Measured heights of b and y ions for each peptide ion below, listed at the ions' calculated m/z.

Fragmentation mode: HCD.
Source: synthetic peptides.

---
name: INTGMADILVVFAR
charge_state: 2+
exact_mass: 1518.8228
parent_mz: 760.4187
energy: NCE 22
mz_array: [175.119,228.134,246.156,329.182,386.203,393.224,492.293,517.244,567.821,588.281,591.361,646.855,703.308,703.877,704.445,816.392,817.529,929.476,932.556,1003.594,1028.544,1127.613,1134.634,1191.655,1274.681,1292.703,1345.718,1406.746]
intensity_array: [8.0,76.0,17.0,38.0,14.0,67.0,70.0,27.0,1.0,16.0,52.0,56.0,17.0,26.0,63.0,21.0,27.0,12.0,74.0,100.0,20.0,13.0,27.0,53.0,6.0,73.0,3.0,5.0]
ion: ["y1","b2","y2","b3","b4","y3","y4","b5","y10++","b6","y5","y12++","b7","y13++","y6","b8","y7","b9","y8","y9","b10","b11","y10","y11","b12","y12","b13","y13"]

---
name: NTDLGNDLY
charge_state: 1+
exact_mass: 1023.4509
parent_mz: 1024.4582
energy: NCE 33
mz_array: [182.081,216.098,295.165,331.125,444.209,501.230,615.273,730.300,843.384]
intensity_array: [3.0,100.0,6.0,64.0,13.0,10.0,4.0,8.0,1.0]
ion: ["y1","b2","y2","b3","b4","b5","b6","b7","b8"]

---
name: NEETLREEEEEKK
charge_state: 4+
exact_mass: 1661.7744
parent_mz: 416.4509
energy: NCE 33
mz_array: [138.108,147.113,202.629,244.093,267.150,275.208,331.671,359.512,396.193,397.207,404.250,430.889,460.714,473.904,533.293,538.765,595.307,645.830,662.336,710.352,791.378,920.421]
intensity_array: [14.0,100.0,27.0,15.0,11.0,97.0,10.0,57.0,6.0,80.0,37.0,72.0,8.0,5.0,63.0,76.0,87.0,56.0,33.0,7.0,5.0,4.0]
ion: ["y2++","y1","y3++","b2","y4++","y2","y5++","y8+++","y6++","y9+++","y3","y10+++","y7++","y11+++","y4","y8++","y9++","y10++","y5","y11++","y6","y7"]